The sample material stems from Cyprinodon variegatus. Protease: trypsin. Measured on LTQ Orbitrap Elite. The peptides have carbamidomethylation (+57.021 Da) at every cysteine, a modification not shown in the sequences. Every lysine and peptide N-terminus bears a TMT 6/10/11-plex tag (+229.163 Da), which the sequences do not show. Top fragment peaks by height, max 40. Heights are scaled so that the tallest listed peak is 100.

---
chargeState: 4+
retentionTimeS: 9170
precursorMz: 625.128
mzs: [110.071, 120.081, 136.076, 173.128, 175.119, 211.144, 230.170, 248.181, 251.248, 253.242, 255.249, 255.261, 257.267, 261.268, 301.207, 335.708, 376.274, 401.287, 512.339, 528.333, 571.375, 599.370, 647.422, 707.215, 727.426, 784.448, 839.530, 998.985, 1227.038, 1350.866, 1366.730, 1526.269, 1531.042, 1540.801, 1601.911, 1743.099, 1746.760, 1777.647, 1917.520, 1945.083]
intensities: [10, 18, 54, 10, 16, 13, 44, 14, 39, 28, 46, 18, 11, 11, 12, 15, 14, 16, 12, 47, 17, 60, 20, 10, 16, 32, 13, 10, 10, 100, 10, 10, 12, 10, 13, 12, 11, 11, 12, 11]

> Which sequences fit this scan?
  ALGGAAGGYTVGPKPLIDLLR | high

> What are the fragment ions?
136.076 (imm. Y), 175.119 (y1), 211.144 (internal PL), 230.170 (tag ion), 301.207 (b1), 401.287 (y3), 512.339 (internal GPK), 528.333 (b4), 571.375 (a5), 599.370 (b5), 647.422 (y9^2), 727.426 (b7), 784.448 (b8), 839.530 (y7), 1350.866 (y10)

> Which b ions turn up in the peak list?
b1, b4, b5, b7 and b8.

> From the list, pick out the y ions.
y1, y3, y7, y9 and y10.